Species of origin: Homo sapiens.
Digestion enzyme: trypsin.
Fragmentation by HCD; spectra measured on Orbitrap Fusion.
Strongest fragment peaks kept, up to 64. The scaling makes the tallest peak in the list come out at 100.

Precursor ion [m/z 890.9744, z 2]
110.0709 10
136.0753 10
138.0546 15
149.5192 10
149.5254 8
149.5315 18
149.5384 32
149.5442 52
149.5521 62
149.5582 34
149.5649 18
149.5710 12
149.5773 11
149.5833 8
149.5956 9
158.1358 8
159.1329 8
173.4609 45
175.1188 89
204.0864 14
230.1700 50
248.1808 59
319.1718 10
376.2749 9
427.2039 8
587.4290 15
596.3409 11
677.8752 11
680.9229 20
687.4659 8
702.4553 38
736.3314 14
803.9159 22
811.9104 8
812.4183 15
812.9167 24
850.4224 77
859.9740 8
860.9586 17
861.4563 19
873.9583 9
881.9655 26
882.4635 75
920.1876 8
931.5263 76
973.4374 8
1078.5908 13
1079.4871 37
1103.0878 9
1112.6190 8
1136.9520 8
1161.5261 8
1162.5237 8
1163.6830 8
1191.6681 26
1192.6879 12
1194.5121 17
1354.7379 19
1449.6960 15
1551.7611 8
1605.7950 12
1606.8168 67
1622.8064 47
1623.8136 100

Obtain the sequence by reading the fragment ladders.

Neutral mass 1779.934 Da (precursor m/z 890.9744, 2+).

y ions, from the C-terminus, starting at water plus a proton (19.018):
y1 175.1188: +156.1010 = R
y3 427.2039: +252.0851 = a gap that may be D + H (this step gives no order)
y 850.4224: +423.2185 = a gap that this step does not resolve
y 1079.4871: +229.0647 = a gap that may be D + N (this step gives no order)
y 1194.5121: +115.0250 = D
Last y -> MH+ (whole peptide): 586.43 = K(+229.16) with the terminal +229.16

Here is the b series, read from the N-terminus and starting from a proton (1.007):
b1 587.4290: +586.4217 = K(+229.16) with the terminal +229.16
b2 702.4553: +115.0263 = D
b4 931.5263: +229.0710 = a gap that may be D + N (this step gives no order)
b5 1078.5908: +147.0645 = F
b6 1191.6681: +113.0773 = L/I
b7 1354.7379: +163.0698 = Y
b9 1606.8168: +252.0789 = a gap that may be D + H (this step gives no order)
What is left from the last b ion to MH+ less water: 156.11 = R

These singly charged ions give only part of the sequence: [TMT6plex]-K[TMT6plex]D[gap 229.0710]FLY[gap 252.0789]R. L is written for L/I.

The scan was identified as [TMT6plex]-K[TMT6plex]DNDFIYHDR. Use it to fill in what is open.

229.0710: ND, 229.070 by calculation
252.0789: HD, 252.086 by calculation
Its calculated mass is 1779.931 Da, and the precursor gives 1779.934.

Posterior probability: 99%
Explained peaks: 175.1188 is y1, 850.4224 is y6, 931.5263 is b4, 882.4635 is prec-NH3++, 1606.8168 is b9, 230.1700 is cleaved tag, 702.4553 is b2, 1079.4871 is y8, 1191.6681 is b6, 881.9655 is prec-H2O++, 803.9159 is b9++, 1354.7379 is b7, 1194.5121 is y9, 587.4290 is b1, 1078.5908 is b5, 677.8752 is b7++, 596.3409 is b6++, 110.0709 is immonium H, 136.0753 is immonium Y, 1163.6830 is a6, 427.2039 is y3